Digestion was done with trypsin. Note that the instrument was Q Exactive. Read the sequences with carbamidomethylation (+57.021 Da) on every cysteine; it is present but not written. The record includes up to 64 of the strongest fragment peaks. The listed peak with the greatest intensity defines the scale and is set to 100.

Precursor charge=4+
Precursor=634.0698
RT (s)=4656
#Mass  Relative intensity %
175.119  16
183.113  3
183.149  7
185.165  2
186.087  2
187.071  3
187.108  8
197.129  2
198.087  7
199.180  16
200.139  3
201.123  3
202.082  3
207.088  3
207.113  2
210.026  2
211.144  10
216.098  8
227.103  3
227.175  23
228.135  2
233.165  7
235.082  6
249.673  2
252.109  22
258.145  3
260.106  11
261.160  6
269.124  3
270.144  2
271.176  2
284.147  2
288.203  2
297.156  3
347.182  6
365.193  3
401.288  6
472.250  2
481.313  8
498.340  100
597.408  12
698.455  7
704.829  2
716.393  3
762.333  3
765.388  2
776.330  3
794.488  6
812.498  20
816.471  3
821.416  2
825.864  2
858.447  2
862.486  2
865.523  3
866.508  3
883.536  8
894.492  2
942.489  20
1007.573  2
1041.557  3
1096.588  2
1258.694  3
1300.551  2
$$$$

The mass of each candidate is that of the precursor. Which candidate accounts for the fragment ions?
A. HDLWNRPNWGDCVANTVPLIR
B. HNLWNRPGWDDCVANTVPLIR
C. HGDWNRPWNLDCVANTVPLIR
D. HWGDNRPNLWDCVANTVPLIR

B; HNLWNRPGWDDCVANTVPLIR.

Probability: 99%
Identified fragments: y1+ (175.119) | int. TV-H2O (183.113) | int. PL-CO (183.149) | int. AN (186.087) | int. VP (197.129) | int. NT-H2O (198.087) | int. LI-CO (199.180) | int. NL-CO (200.139) | int. TV (201.123) | int. PL (211.144) | int. NT (216.098) | int. LI (227.175) | int. NL (228.135) | b2-NH3+ (235.082) | y4++ (249.673) | b2+ (252.109) | int. CV (260.106) | y2-NH3+ (271.176) | y2+ (288.203) | b3-H2O+ (347.182) | b3+ (365.193) | y3+ (401.288) | y4-NH3+ (481.313) | y4+ (498.340) | y5+ (597.408) | y6+ (698.455) | b12++ (776.330) | y7-H2O+ (794.488) | y7+ (812.498) | b6+ (821.416) | b13++ (825.864) | y8-H2O+ (865.523) | y8-NH3+ (866.508) | y8+ (883.536)